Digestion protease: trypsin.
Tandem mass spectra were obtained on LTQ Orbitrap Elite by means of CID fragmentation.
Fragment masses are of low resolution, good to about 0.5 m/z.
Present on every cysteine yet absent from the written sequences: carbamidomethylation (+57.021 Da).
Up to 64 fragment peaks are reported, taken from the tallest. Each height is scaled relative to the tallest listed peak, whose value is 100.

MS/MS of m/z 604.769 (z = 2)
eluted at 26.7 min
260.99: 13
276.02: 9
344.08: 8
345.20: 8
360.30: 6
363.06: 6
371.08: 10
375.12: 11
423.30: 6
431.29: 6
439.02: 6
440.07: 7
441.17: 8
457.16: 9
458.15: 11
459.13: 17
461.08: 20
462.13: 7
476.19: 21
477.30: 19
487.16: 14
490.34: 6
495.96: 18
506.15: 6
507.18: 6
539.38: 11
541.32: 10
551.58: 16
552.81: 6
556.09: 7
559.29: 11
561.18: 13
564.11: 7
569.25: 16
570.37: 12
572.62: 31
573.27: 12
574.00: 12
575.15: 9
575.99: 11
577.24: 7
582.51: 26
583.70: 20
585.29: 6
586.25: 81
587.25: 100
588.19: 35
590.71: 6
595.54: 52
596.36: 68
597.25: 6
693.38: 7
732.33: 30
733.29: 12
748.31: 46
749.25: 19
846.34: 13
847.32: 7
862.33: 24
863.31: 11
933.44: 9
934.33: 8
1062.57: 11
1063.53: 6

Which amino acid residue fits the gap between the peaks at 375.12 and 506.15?
It works out to 131.03, which fits methionine (M) (residue mass 131.04).

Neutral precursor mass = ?
1207.523 Da, the result of (m/z minus 1.00728) times 2.

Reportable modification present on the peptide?
Yes. Modification(s): oxidation on M1.

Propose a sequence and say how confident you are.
{"M[Oxidation]SQNPEMVEK": "probable", "MSQNPEM[Oxidation]VEK": "outside chance"}
These differ only in where the modification sits.

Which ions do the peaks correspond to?
y2 (276.02), b3-H2O (345.20), b3 (363.06), y3 (375.12), b4-H2O (459.13), y4 (506.15), b5-H2O (556.09), b5 (574.00), precursor-H2O^2+ (595.54), y6 (732.33), y6 13C (733.29), y7 (846.34), y7 13C (847.32), b8 (933.44), b9 (1062.57), b9 13C (1063.53)

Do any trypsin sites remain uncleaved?
There are none.